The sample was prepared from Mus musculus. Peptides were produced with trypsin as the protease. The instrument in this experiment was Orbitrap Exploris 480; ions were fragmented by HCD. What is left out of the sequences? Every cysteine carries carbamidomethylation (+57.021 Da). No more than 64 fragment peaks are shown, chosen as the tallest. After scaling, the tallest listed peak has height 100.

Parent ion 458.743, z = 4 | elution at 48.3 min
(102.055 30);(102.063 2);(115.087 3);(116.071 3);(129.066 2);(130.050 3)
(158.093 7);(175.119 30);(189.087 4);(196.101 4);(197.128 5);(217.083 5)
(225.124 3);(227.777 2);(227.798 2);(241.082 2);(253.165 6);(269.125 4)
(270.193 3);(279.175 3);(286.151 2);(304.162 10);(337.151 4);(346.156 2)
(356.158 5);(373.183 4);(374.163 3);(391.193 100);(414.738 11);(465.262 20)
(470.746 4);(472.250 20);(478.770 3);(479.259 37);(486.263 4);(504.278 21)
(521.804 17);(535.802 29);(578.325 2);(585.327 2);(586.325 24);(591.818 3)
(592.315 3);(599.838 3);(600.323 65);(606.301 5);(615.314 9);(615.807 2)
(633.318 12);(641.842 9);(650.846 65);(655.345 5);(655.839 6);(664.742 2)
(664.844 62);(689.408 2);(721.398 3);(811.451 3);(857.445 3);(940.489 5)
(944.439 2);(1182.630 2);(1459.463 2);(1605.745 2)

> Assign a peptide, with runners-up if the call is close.
LRSDLSRELEEISER (secure, 99%)

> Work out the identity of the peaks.
391.193 [y3], 600.323 [b10 2+], 664.844 [b11 2+], 479.259 [b8 2+], 175.119 [y1], 102.055 [E immonium], 535.802 [b9 2+], 504.278 [y4], 472.250 [b4], 633.318 [y5], 414.738 [b7 2+], 304.162 [y2], 615.314 [y5-H2O], 158.093 [y1-NH3], 253.165 [b2-NH3], 655.839 [b11-H2O 2+], 655.345 [b6-NH3], 940.489 [b8-NH3], 217.083 [int SE], 486.263 [y4-H2O], 373.183 [y3-H2O], 189.087 [int SE-CO], 470.746 [b8-NH3 2+], 196.101 [y3 2+], 374.163 [y3-NH3], 270.193 [b2], 286.151 [y2-H2O], 615.807 [y10-NH3 2+]

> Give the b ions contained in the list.
b2, b4, b7, b8, b9, b10 and b11.

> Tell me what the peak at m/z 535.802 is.
The peak at m/z 535.802 belongs to b9 2+, i.e. the first 9 residues (LRSDLSREL), charge 2+.

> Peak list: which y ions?
y1, y2, y3, y4 and y5.

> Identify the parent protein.
Myosin-6 (Myh6, Q02566), residues 1137 to 1151 (other genes whose proteins hold it: 1).